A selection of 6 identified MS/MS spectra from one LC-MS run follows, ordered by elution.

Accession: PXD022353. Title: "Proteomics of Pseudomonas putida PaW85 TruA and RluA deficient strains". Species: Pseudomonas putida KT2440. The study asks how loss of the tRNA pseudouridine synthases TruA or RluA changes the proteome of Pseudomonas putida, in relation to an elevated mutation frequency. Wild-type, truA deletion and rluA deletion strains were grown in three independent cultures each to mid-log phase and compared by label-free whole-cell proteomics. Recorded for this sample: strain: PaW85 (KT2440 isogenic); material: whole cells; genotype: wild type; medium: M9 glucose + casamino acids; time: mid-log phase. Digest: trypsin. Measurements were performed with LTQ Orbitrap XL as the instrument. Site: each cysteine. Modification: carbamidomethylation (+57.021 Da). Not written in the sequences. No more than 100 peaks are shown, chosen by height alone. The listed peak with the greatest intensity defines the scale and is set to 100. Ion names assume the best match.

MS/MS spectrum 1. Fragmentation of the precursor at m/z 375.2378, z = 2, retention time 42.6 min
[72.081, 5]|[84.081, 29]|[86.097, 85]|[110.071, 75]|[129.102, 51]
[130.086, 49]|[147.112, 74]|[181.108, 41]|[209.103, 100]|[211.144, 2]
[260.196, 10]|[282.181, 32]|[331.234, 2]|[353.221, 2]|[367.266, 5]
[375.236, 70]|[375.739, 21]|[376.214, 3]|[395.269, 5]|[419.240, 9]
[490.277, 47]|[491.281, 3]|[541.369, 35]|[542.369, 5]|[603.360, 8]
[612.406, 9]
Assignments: immonium K-17 at 84.081, immonium L/I at 86.097, immonium H at 110.071, y1-18 at 129.102, y1-17 at 130.086, y1 at 147.112, a2 at 181.108, b2 at 209.103, int. PL at 211.144, y2 at 260.196, int. APL at 282.181, y3 at 331.234, prec^2 at 375.236, prec^2 iso1 at 375.739, b4 at 419.240, b5 at 490.277, b5 iso1 at 491.281, y5 at 541.369, y5 iso1 at 542.369, b6 at 603.360, y6 at 612.406
Rank 1: HAPLAIK, 99%
Neutral mass: 748.461 Da

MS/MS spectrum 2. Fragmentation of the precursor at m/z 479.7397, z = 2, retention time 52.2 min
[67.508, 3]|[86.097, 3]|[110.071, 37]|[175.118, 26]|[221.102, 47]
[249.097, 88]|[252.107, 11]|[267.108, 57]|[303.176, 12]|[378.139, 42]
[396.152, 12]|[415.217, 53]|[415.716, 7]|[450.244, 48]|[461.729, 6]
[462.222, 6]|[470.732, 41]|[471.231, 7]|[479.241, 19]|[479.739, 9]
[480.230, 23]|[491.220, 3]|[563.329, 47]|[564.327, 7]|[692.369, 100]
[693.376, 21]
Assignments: immonium L/I at 86.097, immonium H at 110.071, y1 at 175.118, b2-18 at 249.097, b2 at 267.108, y2 at 303.176, b3-18 at 378.139, b3 at 396.152, y6^2 at 415.217, y6^2 iso1 at 415.716, y3 at 450.244, prec-18^2 at 470.732, prec-18^2 iso1 at 471.231, prec^2 at 479.739, b4-18 at 491.220, y4 at 563.329, y4 iso1 at 564.327, y5 at 692.369, y5 iso1 at 693.376
Rank 1: EHEIFQR, 99%
Neutral mass: 957.465 Da

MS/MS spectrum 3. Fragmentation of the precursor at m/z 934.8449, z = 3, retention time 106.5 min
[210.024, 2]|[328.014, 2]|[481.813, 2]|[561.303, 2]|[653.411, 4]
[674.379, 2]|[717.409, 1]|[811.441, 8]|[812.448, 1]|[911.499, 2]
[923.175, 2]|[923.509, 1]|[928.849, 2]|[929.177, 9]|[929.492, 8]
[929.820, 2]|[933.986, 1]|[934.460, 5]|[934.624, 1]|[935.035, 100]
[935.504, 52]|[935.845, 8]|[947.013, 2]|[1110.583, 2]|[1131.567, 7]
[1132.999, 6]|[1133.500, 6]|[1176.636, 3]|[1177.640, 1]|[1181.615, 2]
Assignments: b9^2 at 481.813, y5 at 561.303, b6 at 653.411, y6 at 674.379, b15^2 at 717.409, y7 at 811.441, y7 iso1 at 812.448, b19^2 at 911.499, prec-18^3 at 928.849, prec-17^3 at 929.177, b20^2 at 947.013, y10 at 1110.583, y11 at 1181.615
Rank 1: RSAKPIPVIAGTGANSTAEAVHLTQNAK, 90%
Neutral mass: 2801.513 Da

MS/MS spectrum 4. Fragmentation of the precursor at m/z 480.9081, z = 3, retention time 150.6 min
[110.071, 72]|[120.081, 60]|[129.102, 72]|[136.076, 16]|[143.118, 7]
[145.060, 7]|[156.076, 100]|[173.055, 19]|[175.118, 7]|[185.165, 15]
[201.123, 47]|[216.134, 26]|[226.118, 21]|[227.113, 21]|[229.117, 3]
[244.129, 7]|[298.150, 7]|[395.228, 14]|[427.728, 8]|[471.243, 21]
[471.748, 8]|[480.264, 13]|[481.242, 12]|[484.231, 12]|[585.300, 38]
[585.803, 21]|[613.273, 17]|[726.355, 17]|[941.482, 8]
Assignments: immonium H at 110.071, a2 at 145.060, y1 at 156.076, b2 at 173.055, int. IS at 201.123, int. SK at 216.134, y2 at 227.113, int. DI at 229.117, a3 at 244.129, y3 at 298.150, y7^2 at 427.728, y8^2 at 471.243, y8^2 iso1 at 471.748, y4 at 484.231, y10^2 at 585.300, y10^2 iso1 at 585.803, y5 at 613.273, y6 at 726.355, y8 at 941.482
Rank 1: DGVDISKIEWAAH, 99%
Neutral mass: 1439.702 Da

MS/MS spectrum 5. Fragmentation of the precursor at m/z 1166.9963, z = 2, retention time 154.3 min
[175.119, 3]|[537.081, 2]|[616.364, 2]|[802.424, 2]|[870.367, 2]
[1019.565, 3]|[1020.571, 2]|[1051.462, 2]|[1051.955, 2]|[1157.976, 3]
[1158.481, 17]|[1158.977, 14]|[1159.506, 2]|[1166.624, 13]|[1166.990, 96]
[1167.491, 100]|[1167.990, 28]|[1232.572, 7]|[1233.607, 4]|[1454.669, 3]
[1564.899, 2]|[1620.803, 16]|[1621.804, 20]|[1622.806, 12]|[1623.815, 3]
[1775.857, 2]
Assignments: y1 at 175.119, y4 at 616.364, y6 at 802.424, y18^2 at 1051.462, y18^2 iso1 at 1051.955, prec-18^2 at 1157.976, prec-17^2 at 1158.481, prec-17^2 iso1 at 1158.977, prec^2 at 1166.990, prec^2 iso1 at 1167.491, prec^2 iso2 at 1167.990, y10 at 1232.572
Rank 1: CAPGGWVEEDGEEDADRWVR, 90%
Neutral mass: 2331.978 Da

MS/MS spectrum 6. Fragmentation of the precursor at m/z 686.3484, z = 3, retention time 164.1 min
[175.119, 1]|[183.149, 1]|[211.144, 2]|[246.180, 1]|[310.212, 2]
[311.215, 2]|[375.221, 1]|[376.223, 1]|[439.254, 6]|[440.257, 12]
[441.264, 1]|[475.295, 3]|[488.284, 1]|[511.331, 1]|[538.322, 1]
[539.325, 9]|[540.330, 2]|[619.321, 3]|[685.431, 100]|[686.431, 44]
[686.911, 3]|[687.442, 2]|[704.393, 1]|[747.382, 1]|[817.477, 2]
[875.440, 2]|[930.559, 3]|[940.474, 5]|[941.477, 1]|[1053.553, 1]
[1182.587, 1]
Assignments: y1 at 175.119, y4 at 488.284, y5 at 619.321, y6 at 747.382, y7 at 875.440, b8 at 940.474, b8 iso1 at 941.477, b9 at 1053.553, b10 at 1182.587
Rank 1: LTRIPEDDLEQQMEALR, 90%
Neutral mass: 2056.023 Da